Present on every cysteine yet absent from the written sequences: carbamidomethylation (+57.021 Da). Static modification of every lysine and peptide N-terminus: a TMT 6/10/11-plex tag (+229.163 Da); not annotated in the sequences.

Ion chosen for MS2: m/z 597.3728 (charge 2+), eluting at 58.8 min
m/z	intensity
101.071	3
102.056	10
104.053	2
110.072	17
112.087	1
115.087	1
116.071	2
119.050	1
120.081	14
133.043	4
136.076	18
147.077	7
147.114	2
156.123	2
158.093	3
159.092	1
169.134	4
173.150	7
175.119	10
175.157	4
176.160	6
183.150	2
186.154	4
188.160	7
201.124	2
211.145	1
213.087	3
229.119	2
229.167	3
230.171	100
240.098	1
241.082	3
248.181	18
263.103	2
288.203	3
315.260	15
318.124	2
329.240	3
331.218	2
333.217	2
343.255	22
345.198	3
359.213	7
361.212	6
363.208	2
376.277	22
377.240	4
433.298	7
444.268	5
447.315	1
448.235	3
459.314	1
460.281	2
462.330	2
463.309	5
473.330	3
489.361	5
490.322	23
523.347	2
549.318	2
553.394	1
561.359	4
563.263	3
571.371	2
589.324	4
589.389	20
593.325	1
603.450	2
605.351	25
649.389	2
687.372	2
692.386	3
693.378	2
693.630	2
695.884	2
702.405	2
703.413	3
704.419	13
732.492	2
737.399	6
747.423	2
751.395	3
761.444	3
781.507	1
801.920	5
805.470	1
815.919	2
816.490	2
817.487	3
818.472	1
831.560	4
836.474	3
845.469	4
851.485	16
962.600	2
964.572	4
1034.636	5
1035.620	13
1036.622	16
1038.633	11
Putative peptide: IFDVGGK (fairly confident)
Explained intensity: 45%
Bonds covered: 6 of 6
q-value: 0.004
Neutral mass: 1192.731 Da
Peak annotations: 376.28 is y1, 433.30 is y2, 589.39 is y4, 851.49 is y6, 343.26 is b1, 490.32 is b2, 605.35 is b3, 704.42 is b4, 761.44 is b5, 315.26 is a1, 462.33 is a2, 120.08 is Imm-F, 230.17 is intact tag

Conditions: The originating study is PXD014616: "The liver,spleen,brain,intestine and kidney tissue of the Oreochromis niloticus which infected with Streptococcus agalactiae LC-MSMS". Organism: Oreochromis niloticus niloticus. The sample: fraction: 5. Proteins were cut into peptides with trypsin. Peptides were fragmented with HCD and the spectra were recorded on Q Exactive.